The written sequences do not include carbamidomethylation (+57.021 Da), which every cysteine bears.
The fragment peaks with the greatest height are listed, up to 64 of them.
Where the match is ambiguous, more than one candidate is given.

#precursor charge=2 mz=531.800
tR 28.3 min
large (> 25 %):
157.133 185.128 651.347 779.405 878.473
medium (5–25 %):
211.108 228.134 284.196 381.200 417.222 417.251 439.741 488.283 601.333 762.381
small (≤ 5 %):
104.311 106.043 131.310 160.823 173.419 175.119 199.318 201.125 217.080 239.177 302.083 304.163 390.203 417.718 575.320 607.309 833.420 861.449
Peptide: AIVQYALER
Confidence in the match: very strong, 99%
Modified residues: none | Chemical formula: C48H79N13O14 | Protein's organism: Ferrimicrobium acidiphilum
Peak identities: y7 (878.473); y5 (651.347); y6 (779.405); a2 (157.133); b2 (185.128); int VQ (228.134); y4 (488.283); y6-NH3 (762.381); y6-H2O^2 (381.200); b3 (284.196); y7^2 (439.741); y3 (417.251); y1 (175.119); y2 (304.163); y7-NH3 (861.449); y6^2 (390.203); b5 (575.320)

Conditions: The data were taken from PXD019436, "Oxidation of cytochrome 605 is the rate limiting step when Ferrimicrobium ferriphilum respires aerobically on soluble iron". Source organism: Ferrimicrobium acidiphilum DSM 19497. The study asks which respiratory proteins let the acidophilic actinobacterium Ferrimicrobium acidiphilum oxidise extracellular ferrous iron, combining in situ absorbance kinetics on intact cells with genomic and proteomic analysis. For the proteome, a single cell pellet was digested and fractionated offline into 12 fractions, each analysed by LC-MS/MS. Sample conditions: strain: DSM 19497; material: cells. The digest was prepared with trypsin. Spectra were acquired by HCD fragmentation; the instrument was Orbitrap Fusion.